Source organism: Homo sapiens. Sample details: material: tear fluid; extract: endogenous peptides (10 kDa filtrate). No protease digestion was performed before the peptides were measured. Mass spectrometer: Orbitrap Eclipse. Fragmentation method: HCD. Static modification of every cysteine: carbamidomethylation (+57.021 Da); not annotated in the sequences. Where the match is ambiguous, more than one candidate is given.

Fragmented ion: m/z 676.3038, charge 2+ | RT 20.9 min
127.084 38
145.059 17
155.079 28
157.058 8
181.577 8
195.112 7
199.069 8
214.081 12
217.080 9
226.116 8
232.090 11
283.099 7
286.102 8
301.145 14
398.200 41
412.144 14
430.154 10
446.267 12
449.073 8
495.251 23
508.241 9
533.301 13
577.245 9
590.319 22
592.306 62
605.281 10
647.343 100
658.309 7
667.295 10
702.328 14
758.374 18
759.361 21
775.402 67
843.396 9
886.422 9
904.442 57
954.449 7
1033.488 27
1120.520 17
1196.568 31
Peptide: SGSSEEQGGSSRAL
Probability: 99%
Lower-ranked matches: none
PTMs: none; Calculated monoisotopic mass: 1350.6012 Da; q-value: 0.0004; Protein: Polymeric immunoglobulin receptor (PIGR, P01833); Protein positions: 627-640; Order not fixed by the main ion series: S1-G2, S11-L14
Ion assignments:
b(2): 145.059
int. SE-H2O: 199.069
b(3)-H2O: 214.081
int. SE: 217.080
b(3): 232.090
b(5)-H2O: 430.154
y(4): 446.267
y(10)-H2O++: 508.241
y(5): 533.301
y(6): 590.319
y(7): 647.343
prec-H2O++: 667.295
y(8)-NH3: 758.374
y(8): 775.402
y(9)-H2O: 886.422
y(9): 904.442
y(10): 1033.488
y(11): 1120.520
Looks chimeric with: GPPQQGGHPPPPQG/2 at m/z 675.83, with b(2) 155.079, y(4) 398.200, y(5) 495.251, y(6) 592.306, y(12) 1196.568